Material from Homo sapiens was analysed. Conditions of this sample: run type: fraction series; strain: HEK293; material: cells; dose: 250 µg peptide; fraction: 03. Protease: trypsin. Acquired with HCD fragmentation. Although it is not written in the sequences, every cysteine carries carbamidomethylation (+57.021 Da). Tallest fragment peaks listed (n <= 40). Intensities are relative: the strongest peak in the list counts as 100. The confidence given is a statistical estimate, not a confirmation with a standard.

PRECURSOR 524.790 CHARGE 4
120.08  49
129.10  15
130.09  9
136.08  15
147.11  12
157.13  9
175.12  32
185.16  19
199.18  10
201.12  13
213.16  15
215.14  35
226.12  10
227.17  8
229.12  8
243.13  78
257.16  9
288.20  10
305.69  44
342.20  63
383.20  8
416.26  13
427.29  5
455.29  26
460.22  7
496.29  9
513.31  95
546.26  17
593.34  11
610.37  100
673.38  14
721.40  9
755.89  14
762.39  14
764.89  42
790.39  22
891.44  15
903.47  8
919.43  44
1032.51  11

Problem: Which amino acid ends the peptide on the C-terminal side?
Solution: It is arginine (R).

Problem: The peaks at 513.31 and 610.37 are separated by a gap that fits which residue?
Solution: Observed difference: 97.06. Matching residue: proline (P). Residue mass: 97.05.

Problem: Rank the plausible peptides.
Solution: LEVIIPERYPFEPPQIR
Chance of being right: 0.99

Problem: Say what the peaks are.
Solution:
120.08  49 [immonium F]
129.10  15 [?]
130.09  9 [?]
136.08  15 [immonium Y]
147.11  12 [?]
157.13  9 [?]
175.12  32 [y(1)]
185.16  19 [int. VI-28]
199.18  10 [int. II-28]
201.12  13 [int. EV-28]
213.16  15 [int. VI]
215.14  35 [a(2)]
226.12  10 [int. PQ]
227.17  8 [int. II]
229.12  8 [int. EV]
243.13  78 [b(2)]
257.16  9 [y(4)^2]
288.20  10 [y(2)]
305.69  44 [y(5)^2]
342.20  63 [b(3)]
383.20  8 [int. PER]
416.26  13 [y(3)]
427.29  5 [?]
455.29  26 [b(4)]
460.22  7 [?]
496.29  9 [y(4)-17]
513.31  95 [y(4)]
546.26  17 [?]
593.34  11 [y(5)-17]
610.37  100 [y(5)]
673.38  14 [?]
721.40  9 [y(6)-18]
755.89  14 [y(12)-18^2]
762.39  14 [?]
764.89  42 [y(12)^2]
790.39  22 [int. PERYPF]
891.44  15 [?]
903.47  8 [?]
919.43  44 [?]
1032.51  11 [?]

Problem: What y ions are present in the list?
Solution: y1, y2, y3, y4, y5 and y12.

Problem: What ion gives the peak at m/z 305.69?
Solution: You are looking at y(5)^2 at m/z 305.69, which corresponds to the last 5 residues (PPQIR), charge 2+.